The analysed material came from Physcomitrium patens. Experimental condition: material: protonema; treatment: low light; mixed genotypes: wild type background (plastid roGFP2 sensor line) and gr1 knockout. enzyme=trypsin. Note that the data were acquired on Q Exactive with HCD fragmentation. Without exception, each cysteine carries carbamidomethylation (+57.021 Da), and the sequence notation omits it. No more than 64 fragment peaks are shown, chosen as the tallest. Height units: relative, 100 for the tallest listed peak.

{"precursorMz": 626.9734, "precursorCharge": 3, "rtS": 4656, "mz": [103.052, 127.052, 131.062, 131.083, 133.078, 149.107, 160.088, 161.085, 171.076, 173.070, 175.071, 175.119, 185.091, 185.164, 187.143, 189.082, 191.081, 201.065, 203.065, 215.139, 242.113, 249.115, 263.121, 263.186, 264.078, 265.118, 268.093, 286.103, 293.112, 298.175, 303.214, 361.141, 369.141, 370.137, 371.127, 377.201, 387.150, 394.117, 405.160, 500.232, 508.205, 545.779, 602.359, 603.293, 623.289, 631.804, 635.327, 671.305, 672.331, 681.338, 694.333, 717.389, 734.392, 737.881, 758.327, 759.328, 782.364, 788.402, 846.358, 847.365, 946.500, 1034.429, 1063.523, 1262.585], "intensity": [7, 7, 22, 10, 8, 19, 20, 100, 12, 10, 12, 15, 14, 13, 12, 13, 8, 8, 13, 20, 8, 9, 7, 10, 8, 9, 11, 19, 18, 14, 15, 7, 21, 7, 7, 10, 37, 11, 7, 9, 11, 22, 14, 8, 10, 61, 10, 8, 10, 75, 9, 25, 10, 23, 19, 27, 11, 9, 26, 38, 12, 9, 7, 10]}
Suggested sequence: DSTTIVGDGSTQDAVEKR (prob. 99%)
Mods: none | Molecular formula: C75H127N23O33 | Calculated monoisotopic mass: 1877.8967 Da | Error: +0.9 ppm | Matched intensity: 39% | Observed mass: 1877.898 Da | Stretches of unproven order: D1-S2, G9-S10, T11-Q12, A14-E16
Matched peaks:
- 681.338: y13^2+
- 631.804: y12^2+
- 387.150: b4-H2O
- 717.389: y6
- 737.881: y14^2+
- 545.779: y10^2+
- 286.103: b3-H2O
- 175.119: y1
- 303.214: y2
- 602.359: y5
- 203.065: b2
- 175.071: a2
- 946.500: y8
- 1262.585: y12
- 623.289: y12-NH3^2+
- 672.331: y13-H2O^2+
- 500.232: b5-H2O
- 788.402: y15^2+
- 603.293: y11^2+
- 405.160: b4